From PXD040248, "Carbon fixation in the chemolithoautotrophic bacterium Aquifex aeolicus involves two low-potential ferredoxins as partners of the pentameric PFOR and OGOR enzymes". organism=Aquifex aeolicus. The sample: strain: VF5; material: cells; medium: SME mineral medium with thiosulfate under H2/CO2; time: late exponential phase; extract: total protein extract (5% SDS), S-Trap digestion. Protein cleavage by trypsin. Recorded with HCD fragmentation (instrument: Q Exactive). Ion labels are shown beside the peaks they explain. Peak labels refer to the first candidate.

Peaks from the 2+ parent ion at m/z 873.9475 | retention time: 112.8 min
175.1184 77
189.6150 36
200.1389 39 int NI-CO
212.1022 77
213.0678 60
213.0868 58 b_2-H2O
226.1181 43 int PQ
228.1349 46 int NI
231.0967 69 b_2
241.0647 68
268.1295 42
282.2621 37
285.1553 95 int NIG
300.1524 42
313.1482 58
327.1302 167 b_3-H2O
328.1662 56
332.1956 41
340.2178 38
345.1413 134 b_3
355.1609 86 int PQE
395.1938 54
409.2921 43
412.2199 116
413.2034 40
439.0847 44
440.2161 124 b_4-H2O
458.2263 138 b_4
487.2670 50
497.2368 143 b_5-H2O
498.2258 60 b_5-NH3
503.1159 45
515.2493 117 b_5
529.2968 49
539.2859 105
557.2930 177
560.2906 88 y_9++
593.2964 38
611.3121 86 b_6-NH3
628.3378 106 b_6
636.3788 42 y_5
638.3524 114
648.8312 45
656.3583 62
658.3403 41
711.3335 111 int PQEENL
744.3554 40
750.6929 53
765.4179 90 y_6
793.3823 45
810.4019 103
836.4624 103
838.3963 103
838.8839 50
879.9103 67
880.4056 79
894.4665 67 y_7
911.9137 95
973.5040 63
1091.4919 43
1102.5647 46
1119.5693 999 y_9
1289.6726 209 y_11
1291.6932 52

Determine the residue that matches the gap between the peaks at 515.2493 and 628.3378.
The step is 113.0885; leucine or isoleucine (L/I) has residue mass 113.0841 and matches it.

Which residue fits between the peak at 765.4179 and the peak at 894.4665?
The match is glutamate (E): gap 129.0486, residue mass 129.0426.

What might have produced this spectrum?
{"ETNIGIPQEENLVYK": 0.99}